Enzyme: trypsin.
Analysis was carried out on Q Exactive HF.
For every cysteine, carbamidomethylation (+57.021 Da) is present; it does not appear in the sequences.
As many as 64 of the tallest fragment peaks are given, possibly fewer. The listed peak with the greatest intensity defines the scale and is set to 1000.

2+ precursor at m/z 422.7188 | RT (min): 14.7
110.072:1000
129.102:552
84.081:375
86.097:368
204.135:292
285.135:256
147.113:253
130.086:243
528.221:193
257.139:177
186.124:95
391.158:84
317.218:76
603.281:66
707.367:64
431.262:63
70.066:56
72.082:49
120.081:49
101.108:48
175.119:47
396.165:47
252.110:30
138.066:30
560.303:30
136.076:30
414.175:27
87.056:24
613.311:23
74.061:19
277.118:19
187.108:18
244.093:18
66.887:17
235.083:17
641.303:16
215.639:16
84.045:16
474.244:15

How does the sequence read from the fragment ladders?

The 2+ precursor ion, m/z 422.7188, has neutral mass 843.423 Da.

The y ladder begins at 19.018 (water plus a proton) and is read from the C-terminus:
y1 147.113: +128.095 = K
y2 204.135: +57.022 = G
y3 317.218: +113.083 = L/I
y4 431.262: +114.044 = N
y5 560.303: +129.041 = maybe E
y6 707.367: +147.064 = F
From the final y ion to the whole peptide (MH+): 137.06 = H

b series, N-terminal residue first, counted from a proton (1.007):
b2 285.135: +284.128 = perhaps F + H (order unknown)
b3 414.175: +129.040 = maybe E
b4 528.221: +114.046 = N
b5 641.303: +113.082 = L/I
From the last b ion to the whole peptide (MH+, less water): 185.12 = perhaps G + K (order unknown)

These singly charged ions give only part of the sequence: HF[gap 129.040]NLGK. L stands for leucine or isoleucine, which have the same mass.

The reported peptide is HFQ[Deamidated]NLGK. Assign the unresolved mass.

Gap 129.040 -> Q[Deamidated] (129.043)
The peptide's calculated mass is 843.424 Da.

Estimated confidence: 99%
Labelled peaks: K-NH3 immonium 84.081 | L/I immonium 86.097 | N immonium 87.056 | K immonium 101.108 | H immonium 110.072 | F immonium 120.081 | y1-H2O 129.102 | y1-NH3 130.086 | y1 147.113 | y2-H2O 186.124 | y2-NH3 187.108 | y2 204.135 | int. Q[Deamidated]N 244.093 | a2 257.139 | int. FQ[Deamidated] 277.118 | b2 285.135 | y3 317.218 | int. FQ[Deamidated]N 391.158 | b3-H2O 396.165 | b3 414.175 | y4 431.262 | b4 528.221 | y5 560.303 | a5 613.311 | b5 641.303 | y6 707.367